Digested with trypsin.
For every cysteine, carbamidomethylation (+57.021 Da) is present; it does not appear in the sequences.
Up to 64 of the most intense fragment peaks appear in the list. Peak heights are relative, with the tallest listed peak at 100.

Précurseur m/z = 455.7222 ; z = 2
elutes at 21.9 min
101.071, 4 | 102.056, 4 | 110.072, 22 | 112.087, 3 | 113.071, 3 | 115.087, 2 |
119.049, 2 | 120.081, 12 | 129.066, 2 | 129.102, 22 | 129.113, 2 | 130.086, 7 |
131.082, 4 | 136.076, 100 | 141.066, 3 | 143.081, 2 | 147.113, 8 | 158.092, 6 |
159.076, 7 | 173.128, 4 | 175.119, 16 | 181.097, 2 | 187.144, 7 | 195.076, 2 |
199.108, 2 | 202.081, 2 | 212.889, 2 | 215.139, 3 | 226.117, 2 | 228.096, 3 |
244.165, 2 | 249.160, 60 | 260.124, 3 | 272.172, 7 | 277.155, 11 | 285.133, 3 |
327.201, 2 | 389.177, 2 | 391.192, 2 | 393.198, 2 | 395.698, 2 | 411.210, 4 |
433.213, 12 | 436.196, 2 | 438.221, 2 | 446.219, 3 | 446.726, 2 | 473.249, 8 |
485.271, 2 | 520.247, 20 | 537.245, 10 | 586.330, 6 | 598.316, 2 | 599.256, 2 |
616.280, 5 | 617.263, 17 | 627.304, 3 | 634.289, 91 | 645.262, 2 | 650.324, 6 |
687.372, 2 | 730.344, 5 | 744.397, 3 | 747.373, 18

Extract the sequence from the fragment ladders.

The precursor at m/z 455.7222 with charge 2+ has a neutral mass of 909.430 Da.

y series, read from the C-terminus, beginning at water plus a proton (19.018):
y1 175.119: +156.101 = R
y(n) 433.213: +258.094 = possibly E + E
y(n) 520.247: +87.034 = S
y(n) 634.289: +114.042 = N
y(n) 747.373: +113.084 = L/I
Last y ion to whole peptide (MH+): 163.06 = Y

The steps fix YLNS<gap 258.094>R, where a mass stands for residues that they leave open. L = Leu or Ile.

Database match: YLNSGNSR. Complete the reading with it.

GNS accounts for the 258.094 gap (calc. 258.096).
Whole peptide: calculated 909.430 Da, measured 909.430.

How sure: near certain
Annotation: Imm-Y 136.076, y6+ 634.289, a2+ 249.160, y5+ 520.247, y7+ 747.373, y6-NH3+ 617.263, y1+ 175.119, y4+ 433.213, b2+ 277.155, y1-NH3+ 158.092, y7-NH3+ 730.344, y6-H2O+ 616.280, Imm-R-NH3 112.087, int(NS) 202.081, Imm-R 129.113